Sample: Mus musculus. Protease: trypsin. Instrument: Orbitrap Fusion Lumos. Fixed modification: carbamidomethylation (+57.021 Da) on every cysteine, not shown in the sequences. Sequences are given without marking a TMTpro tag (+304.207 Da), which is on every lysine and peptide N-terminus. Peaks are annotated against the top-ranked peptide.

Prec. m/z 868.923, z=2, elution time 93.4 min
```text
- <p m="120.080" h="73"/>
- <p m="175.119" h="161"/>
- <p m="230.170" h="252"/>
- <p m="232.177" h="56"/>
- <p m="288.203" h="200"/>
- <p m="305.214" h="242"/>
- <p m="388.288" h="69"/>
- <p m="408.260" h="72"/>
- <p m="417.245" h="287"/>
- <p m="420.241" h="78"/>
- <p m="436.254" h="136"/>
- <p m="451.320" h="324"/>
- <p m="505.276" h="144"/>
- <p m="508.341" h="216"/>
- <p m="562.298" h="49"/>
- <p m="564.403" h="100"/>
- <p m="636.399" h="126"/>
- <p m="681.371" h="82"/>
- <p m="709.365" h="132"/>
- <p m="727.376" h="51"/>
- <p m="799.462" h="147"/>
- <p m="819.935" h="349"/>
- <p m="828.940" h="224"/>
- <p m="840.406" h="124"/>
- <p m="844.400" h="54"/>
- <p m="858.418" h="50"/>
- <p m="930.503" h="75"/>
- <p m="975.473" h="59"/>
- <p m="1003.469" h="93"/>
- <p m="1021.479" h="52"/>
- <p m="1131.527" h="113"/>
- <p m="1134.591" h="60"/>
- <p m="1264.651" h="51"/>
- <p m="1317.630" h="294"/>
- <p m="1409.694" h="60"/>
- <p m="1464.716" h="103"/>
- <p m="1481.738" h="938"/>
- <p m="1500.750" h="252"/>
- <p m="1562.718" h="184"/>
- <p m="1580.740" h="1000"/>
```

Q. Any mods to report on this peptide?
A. Yes, phosphorylation on S2.

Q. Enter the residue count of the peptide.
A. Its length is 9 residues.

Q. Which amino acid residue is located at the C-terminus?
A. Lysine [K].

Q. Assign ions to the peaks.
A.
451.32: y(1) +K
508.34: y(2) +G
636.40: y(3) +Q
799.46: y(4) +Y
930.50: y(5) +M
1134.59: y(7) +GF
436.25: b(1) +M
505.28: b(2)-H3PO4
562.30: b(3)-H3PO4
709.37: b(4)-H3PO4
840.41: b(5)-H3PO4
1003.47: b(6)-H3PO4
1131.53: b(7)-H3PO4
408.26: a(1)
819.94: prec-H3PO4++
120.08: imm F
305.21: tag ion

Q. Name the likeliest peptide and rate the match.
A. {"MS(+79.97)GFMYQGK": 0.99}

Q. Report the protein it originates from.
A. Rho guanine nucleotide exchange factor 6 (Arhgef6, Q8K4I3), residues 486 to 494.

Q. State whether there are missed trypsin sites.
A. It has none.

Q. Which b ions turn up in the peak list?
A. b1.